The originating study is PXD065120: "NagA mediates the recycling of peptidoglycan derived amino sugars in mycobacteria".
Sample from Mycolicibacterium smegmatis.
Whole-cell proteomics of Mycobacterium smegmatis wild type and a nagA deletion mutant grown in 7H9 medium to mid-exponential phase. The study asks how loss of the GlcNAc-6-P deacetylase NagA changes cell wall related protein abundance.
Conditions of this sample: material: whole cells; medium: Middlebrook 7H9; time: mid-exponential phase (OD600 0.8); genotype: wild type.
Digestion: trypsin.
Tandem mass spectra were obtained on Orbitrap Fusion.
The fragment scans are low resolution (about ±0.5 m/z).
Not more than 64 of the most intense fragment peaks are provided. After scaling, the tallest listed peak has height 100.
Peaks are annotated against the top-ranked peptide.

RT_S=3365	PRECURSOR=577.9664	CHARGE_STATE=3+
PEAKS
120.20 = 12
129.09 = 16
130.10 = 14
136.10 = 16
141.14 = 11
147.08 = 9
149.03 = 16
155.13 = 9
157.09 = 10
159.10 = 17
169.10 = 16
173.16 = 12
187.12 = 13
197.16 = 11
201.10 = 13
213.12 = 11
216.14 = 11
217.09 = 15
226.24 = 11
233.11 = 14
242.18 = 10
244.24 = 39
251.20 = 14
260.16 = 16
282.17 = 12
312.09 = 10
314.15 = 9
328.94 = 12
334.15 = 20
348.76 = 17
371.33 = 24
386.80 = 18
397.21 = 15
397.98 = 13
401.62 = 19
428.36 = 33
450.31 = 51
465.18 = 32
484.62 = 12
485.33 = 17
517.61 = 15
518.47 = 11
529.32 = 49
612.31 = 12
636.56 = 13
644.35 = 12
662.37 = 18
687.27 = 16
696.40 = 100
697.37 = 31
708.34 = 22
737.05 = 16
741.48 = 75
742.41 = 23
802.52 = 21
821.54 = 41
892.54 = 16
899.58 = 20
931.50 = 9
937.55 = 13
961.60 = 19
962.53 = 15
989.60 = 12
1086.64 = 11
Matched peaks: {"529.32": "b5-H2O", "821.54": "y7", "737.05": "y14++", "687.27": "y13++", "260.16": "b2", "892.54": "y8", "120.20": "immonium F", "484.62": "b10++", "1086.64": "y10", "157.09": "y1-H2O", "242.18": "b2-H2O"}
Interpretation: MQVTSVGHAGFLIESR
How sure: 90%
Formula: C75H122N22O23S
Theoretical neutral mass: 1730.8774 Da
Share of listed intensity explained: 17%
Bonds covered: 6 of 15
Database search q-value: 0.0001
Protein: Putative Rieske 2Fe-2S iron-sulfur protein MSMEG_6410/MSMEI_6242 (MSMEG_6410, A0R635)